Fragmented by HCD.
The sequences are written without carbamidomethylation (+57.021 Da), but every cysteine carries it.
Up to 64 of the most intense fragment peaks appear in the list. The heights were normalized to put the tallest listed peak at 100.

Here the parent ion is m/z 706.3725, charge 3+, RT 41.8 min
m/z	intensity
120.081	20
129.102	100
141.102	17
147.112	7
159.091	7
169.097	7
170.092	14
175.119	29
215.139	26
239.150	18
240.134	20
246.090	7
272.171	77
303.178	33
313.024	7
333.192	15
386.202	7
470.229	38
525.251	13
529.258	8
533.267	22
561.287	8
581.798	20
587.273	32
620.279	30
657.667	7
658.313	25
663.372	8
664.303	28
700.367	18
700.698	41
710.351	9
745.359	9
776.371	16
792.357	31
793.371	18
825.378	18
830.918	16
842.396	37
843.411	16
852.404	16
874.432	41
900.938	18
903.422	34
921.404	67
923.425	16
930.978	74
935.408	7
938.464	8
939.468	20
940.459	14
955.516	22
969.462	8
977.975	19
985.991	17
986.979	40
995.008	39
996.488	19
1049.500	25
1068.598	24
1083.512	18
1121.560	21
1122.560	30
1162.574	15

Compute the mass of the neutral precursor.
In daltons, 2116.096, from (m/z − 1.00728) × 3.

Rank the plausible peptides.
KQLSGQLAELKEQMTEQR
Conf.: 0.99

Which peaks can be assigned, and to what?
ion	m/z
b(2)-H2O++	120.081
y(1)	175.119
b(2)-H2O	239.150
b(2)-NH3	240.134
y(2)	303.178
internal KEQ	386.202
y(8)++	525.251
y(4)	533.267
y(9)++	581.798
b(12)++	663.372
y(5)	664.303
parent-H2O+++	700.367
parent-NH3+++	700.698
y(6)	792.357
y(14)++	830.918
y(15)++	874.432
y(7)	921.404
y(16)++	930.978
b(9)	955.516
y(17)-H2O++	985.991
y(17)++	995.008
y(8)	1049.500
b(10)	1068.598
y(9)	1162.574

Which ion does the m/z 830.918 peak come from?
The ion at m/z 830.918 is y(14)++, corresponding to the last 14 residues (GQLAELKEQMTEQR), charge 2+.

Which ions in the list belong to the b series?
b9, b10 and b12.

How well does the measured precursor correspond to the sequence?
Calc. m/z 706.3722, error +0.5 ppm.